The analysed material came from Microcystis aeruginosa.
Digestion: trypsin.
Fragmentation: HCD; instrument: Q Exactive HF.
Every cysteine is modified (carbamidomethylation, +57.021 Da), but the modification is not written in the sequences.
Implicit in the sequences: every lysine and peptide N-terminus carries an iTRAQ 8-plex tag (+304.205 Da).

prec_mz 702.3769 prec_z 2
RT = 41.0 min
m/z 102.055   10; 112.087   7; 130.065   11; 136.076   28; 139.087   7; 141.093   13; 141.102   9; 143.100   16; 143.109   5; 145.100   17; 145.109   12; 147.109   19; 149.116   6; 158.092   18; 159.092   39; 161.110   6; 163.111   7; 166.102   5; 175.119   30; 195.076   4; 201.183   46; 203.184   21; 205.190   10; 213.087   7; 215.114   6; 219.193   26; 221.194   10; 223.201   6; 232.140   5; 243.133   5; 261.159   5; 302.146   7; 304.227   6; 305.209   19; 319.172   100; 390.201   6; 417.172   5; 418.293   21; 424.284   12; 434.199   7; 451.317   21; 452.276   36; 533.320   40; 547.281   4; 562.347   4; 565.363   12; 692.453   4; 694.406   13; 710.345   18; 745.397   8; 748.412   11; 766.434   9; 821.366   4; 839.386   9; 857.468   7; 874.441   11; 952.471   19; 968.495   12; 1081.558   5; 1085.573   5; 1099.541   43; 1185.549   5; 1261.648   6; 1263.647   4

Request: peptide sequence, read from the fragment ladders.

The precursor ion at m/z 702.3769 carries charge 2+, so its neutral mass is 1402.739 Da.

Reading from the C-terminal end, the y series starts at water plus a proton (19.018):
y1 175.119: +156.101 = R
y2 232.140: +57.021 = G
y3 319.172: +87.032 = S
y4 434.199: +115.027 = D
y5 547.281: +113.082 = L/I
y6 710.345: +163.064 = Y
y7 839.386: +129.041 = E
y8 952.471: +113.085 = L/I
From the last y ion to the whole peptide (MH+): 451.28 = F with the terminal +304.21

The b-ion series, read from the N-terminus, with a start of 1.007 (one proton):
b1 452.276: +451.269 = F with the terminal +304.21
b2 565.363: +113.087 = L/I
b3 694.406: +129.043 = E
b4 857.468: +163.062 = Y
b6 1085.573: +228.105 = a gap (could be D + L/I, or E + V, or M + P, or N + N, in either order)
The gap from the last b ion to the whole peptide (MH+, less water) is 300.16, which corresponds to a gap (residues unknown)

This spectrum was matched to FLEYLDSGR, which has a computed mass of 1402.740 Da. The ladders do not distinguish L from I.

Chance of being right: 99%
Ion assignments: 175.119 -> y1 | 232.140 -> y2 | 319.172 -> y3 | 434.199 -> y4 | 547.281 -> y5 | 710.345 -> y6 | 839.386 -> y7 | 952.471 -> y8 | 452.276 -> b1 | 565.363 -> b2 | 694.406 -> b3 | 857.468 -> b4 | 1085.573 -> b6 | 158.092 -> y1-NH3 | 215.114 -> y2-NH3 | 302.146 -> y3-NH3 | 417.172 -> y4-NH3 | 424.284 -> a1 | 102.055 -> immonium E | 112.087 -> immonium R-NH3 | 136.076 -> immonium Y